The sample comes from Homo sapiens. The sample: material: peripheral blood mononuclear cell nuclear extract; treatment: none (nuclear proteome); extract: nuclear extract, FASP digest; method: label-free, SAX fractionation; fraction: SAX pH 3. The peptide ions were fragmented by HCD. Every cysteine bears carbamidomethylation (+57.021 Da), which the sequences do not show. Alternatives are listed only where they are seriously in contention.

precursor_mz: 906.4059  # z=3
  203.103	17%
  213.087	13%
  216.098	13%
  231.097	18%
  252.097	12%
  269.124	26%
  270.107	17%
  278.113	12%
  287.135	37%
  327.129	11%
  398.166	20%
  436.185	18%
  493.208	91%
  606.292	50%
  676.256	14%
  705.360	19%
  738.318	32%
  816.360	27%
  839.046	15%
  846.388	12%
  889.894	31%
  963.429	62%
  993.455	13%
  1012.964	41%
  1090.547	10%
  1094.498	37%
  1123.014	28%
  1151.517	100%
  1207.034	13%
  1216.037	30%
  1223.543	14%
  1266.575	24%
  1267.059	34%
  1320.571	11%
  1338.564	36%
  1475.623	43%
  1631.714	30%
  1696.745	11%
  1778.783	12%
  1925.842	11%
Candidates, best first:
1) ANTEGGYVFFGVHDETCQVIGCEK, probability 0.99
Calculated mass: 2716.1898 Da
Matched intensity: 87%
From protein: Schlafen family member 5 (SLFN5, Q08AF3)
Residues: 220-243
Order not fixed by the main ion series: A1-T3, G6-Y7, G11-V12, C17-Q18, C22-K24
Peak assignments:
* 203.10 = internal TE-CO
* 213.09 = internal TE-H2O
* 216.10 = internal NT
* 231.10 = internal TE
* 269.12 = b(3)-H2O
* 270.11 = b(3)-NH3
* 278.11 = internal GGY
* 287.14 = b(3)
* 398.17 = b(4)-H2O
* 436.19 = y(3)
* 493.21 = y(4)
* 606.29 = y(5)
* 676.26 = b(7)-NH3
* 705.36 = y(6)
* 738.32 = y(12)^2
* 816.36 = y(14)^2
* 889.89 = y(15)^2
* 963.43 = y(16)^2
* 993.46 = y(8)
* 1012.96 = y(17)^2
* 1094.50 = y(9)
* 1123.01 = y(19)^2
* 1151.52 = y(20)^2
* 1207.03 = y(21)-H2O^2
* 1216.04 = y(21)^2
* 1223.54 = y(10)
* 1338.56 = y(11)
* 1475.62 = y(12)
* 1631.71 = y(14)
* 1778.78 = y(15)
* 1925.84 = y(16)